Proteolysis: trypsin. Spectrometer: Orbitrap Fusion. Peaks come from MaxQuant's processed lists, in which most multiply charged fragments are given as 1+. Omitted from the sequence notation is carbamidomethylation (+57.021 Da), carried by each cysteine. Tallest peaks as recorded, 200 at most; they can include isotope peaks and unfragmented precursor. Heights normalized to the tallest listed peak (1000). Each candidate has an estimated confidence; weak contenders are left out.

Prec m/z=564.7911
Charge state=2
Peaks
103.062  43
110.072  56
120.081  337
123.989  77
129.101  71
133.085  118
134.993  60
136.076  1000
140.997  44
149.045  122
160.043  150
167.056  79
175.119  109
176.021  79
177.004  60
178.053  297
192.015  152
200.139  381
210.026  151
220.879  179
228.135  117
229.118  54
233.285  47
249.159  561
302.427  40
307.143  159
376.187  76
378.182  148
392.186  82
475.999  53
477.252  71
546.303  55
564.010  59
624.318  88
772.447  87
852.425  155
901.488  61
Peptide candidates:
1) YIDIFVACK	0.99
Mods: only the fixed ones; Elemental formula: C53H81N11O14S; Mass error: -0.8 ppm; Share of listed intensity explained: 51%; Bonds covered: 6 of 8; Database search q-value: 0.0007; Stretches of unproven order: Y1-I2, C8-K9
Labelled peaks: 307.14 is y_2 | 378.18 is y_3 | 477.25 is y_4 | 624.32 is y_5 | 852.43 is y_7 | 392.19 is b_3 | 129.10 is y_1-H2O | 249.16 is a_2 | 229.12 is int. ID | 376.19 is int. DIF | 120.08 is immonium F | 136.08 is immonium Y